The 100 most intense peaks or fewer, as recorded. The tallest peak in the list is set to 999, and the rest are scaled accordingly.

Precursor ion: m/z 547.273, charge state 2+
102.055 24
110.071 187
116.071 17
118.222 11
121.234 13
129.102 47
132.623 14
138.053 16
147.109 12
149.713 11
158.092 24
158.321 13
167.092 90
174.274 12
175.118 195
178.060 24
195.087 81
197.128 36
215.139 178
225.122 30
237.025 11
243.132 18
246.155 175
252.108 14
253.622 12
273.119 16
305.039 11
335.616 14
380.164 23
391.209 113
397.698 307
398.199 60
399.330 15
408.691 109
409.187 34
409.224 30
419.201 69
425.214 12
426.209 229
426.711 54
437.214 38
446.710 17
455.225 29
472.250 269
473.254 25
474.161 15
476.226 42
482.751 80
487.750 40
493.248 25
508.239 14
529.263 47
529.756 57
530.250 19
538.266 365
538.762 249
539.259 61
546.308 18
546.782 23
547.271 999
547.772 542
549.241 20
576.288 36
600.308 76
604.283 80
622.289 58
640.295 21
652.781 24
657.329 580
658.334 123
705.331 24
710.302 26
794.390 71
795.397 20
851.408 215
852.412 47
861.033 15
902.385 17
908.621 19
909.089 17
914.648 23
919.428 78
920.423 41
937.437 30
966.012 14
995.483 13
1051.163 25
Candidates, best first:
#1 ELGHGQPEAR: 0.99
PTMs: none; Molecular formula: C45H72N16O16; Species: Homo sapiens; Neutral mass: 1092.531 Da; Residues whose order the peaks leave open: P7-E8
What each peak is: 102.055: a1; 110.071: imm H; 158.092: y1-NH3; 167.092: int. GH-CO; 175.118: y1; 195.087: int. GH; 215.139: a2; 225.122: b2-H2O; 243.132: b2; 246.155: y2; 252.108: int. GHG; 380.164: int. GHGQ; 397.698: y7 2+; 398.199: y7 2+ isotope; 419.201: b4-H2O; 426.209: y8 2+; 426.711: y8 2+ isotope; 437.214: b4; 455.225: y4-NH3; 472.250: y4; 473.254: y4 isotope; 476.226: b5-H2O; 482.751: y9 2+; 538.266: parent-H2O 2+; 547.271: parent 2+; 547.772: parent 2+ isotope; 600.308: y5; 604.283: b6-H2O; 622.289: b6; 657.329: y6; 658.334: y6 isotope; 794.390: y7; 795.397: y7 isotope; 851.408: y8; 852.412: y8 isotope; 919.428: b9; 920.423: b9 isotope

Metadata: In terms of species, the sample is from Homo sapiens. Digestion protease: trypsin. Fragmentation mode: HCD.